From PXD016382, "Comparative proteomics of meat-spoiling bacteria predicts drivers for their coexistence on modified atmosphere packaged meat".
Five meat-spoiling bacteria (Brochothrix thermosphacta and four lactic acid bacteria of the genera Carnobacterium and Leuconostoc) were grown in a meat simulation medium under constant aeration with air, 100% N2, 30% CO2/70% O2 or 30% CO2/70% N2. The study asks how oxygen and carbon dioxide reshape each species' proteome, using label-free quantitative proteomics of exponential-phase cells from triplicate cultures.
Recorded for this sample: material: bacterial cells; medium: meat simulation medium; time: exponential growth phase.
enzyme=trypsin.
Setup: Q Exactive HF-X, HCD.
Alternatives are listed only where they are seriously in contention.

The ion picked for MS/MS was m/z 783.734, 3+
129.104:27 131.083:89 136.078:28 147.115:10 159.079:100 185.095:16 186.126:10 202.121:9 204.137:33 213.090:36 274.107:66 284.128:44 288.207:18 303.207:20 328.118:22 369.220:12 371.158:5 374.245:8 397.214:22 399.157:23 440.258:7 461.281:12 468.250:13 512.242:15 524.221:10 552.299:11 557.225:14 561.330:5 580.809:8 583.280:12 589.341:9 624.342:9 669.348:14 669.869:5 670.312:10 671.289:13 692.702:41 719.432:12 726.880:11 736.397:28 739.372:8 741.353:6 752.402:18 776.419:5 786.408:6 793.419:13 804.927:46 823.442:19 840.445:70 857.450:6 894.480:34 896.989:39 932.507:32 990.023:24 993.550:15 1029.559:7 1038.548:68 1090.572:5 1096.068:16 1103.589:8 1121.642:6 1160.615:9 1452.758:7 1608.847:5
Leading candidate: SADPDALAGVDTDKVAAYQSAVGK
ID confidence: 0.99
Other contenders: none
Formula: C100H161N27O38 | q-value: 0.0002 | Observed mass: 2348.180 Da | Residues the ladder does not order: S1-A2, D11-D13
Ion assignments:
129.104 27 y1-H2O
131.083 89 a2
136.078 28 immonium Y
147.115 10 y1
159.079 100 b2
185.095 16 internal DP-CO
186.126 10 y2-H2O
202.121 9 ?
204.137 33 y2
213.090 36 internal DP
274.107 66 b3
284.128 44 internal ADP
288.207 18 ?
303.207 20 y3
328.118 22 internal DPD
369.220 12 ?
371.158 5 b4
374.245 8 y4
397.214 22 internal PDAL
399.157 23 internal ADPD
440.258 7 ?
461.281 12 y5
468.250 13 internal PDALA
512.242 15 ?
524.221 10 ?
552.299 11 ?
557.225 14 b6
561.330 5 y11(2+)
580.809 8 ?
583.280 12 ?
589.341 9 y6
624.342 9 ?
669.348 14 ?
669.869 5 ?
670.312 10 b7
671.289 13 ?
692.702 41 y21(3+)
719.432 12 ?
726.880 11 y14(2+)
736.397 28 ?
739.372 8 ?
741.353 6 b8
752.402 18 y7
776.419 5 y15(2+)
786.408 6 ?
793.419 13 ?
804.927 46 y16(2+)
823.442 19 y8
840.445 70 y17(2+)
857.450 6 ?
894.480 34 y9
896.989 39 y18(2+)
932.507 32 y19(2+)
990.023 24 y20(2+)
993.550 15 y10
1029.559 7 ?
1038.548 68 y21(2+)
1090.572 5 ?
1096.068 16 y22(2+)
1103.589 8 ?
1121.642 6 y11
1160.615 9 ?
1452.758 7 y14
1608.847 5 y16